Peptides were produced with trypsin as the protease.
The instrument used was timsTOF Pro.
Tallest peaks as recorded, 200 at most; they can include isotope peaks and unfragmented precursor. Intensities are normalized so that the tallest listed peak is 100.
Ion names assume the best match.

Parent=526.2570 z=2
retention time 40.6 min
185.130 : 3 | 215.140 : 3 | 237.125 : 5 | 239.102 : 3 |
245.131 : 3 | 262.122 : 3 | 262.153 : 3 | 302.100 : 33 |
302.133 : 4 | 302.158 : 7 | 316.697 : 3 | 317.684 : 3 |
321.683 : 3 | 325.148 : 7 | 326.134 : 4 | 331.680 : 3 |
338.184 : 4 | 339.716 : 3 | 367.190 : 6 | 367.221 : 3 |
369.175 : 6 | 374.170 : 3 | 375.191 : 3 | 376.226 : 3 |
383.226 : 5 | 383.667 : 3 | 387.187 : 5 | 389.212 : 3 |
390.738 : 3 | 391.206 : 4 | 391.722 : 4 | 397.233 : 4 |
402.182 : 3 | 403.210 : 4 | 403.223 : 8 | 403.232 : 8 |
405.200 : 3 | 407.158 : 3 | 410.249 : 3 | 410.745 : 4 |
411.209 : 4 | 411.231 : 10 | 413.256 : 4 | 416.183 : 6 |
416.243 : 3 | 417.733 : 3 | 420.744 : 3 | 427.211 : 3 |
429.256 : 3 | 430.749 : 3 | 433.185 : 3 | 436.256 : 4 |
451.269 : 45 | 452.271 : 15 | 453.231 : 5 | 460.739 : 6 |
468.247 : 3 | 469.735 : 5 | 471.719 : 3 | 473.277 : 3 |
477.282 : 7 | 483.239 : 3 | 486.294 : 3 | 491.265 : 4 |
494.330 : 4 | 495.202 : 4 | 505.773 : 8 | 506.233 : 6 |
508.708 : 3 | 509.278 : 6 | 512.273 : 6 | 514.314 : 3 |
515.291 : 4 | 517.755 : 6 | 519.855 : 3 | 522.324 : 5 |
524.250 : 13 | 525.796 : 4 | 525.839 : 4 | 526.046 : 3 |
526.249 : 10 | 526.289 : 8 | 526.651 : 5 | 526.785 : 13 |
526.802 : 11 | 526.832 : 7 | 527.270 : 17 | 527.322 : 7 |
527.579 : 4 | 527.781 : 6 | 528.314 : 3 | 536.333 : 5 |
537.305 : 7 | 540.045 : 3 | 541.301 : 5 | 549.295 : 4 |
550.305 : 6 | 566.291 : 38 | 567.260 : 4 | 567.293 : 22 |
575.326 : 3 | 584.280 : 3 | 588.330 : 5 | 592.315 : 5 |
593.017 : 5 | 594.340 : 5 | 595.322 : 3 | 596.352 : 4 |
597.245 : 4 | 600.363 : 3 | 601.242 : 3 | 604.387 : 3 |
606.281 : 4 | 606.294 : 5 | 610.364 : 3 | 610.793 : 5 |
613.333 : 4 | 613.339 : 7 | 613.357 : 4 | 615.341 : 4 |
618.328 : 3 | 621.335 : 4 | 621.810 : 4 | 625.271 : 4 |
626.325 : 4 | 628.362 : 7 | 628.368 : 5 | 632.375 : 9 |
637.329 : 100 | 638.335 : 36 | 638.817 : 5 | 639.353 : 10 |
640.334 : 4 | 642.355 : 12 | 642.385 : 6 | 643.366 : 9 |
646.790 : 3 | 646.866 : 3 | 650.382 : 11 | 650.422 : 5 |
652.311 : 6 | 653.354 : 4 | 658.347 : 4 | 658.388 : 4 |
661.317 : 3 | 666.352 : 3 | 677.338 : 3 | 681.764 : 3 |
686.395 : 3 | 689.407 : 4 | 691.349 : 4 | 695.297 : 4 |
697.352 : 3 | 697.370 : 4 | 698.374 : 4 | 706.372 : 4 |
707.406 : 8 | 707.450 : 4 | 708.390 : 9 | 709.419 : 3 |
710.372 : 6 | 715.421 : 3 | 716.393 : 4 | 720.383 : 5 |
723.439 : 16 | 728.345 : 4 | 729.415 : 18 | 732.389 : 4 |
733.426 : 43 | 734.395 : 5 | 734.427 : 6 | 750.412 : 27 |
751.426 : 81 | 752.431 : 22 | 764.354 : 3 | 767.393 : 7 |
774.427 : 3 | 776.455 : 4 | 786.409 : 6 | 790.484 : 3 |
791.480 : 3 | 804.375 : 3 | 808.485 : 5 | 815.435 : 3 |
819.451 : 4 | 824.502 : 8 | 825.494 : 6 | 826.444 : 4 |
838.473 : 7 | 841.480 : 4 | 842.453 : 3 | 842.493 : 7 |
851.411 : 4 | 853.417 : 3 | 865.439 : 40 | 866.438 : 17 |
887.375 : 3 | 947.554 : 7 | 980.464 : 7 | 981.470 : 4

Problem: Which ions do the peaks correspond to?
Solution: y3 at 451.269, y4 at 566.291, y5 at 637.329, y6 at 750.412, y7 at 865.439, y8 at 980.464, b3 at 302.100, b6 at 601.242, int ADYR at 506.233, y3 isotope at 452.271, y4 isotope at 567.293, y5 isotope at 638.335, y7 isotope at 866.438, y8 isotope at 981.470

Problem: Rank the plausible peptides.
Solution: ADDLADYRL [0.99]

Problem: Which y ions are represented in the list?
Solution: y3, y4, y5, y6, y7 and y8.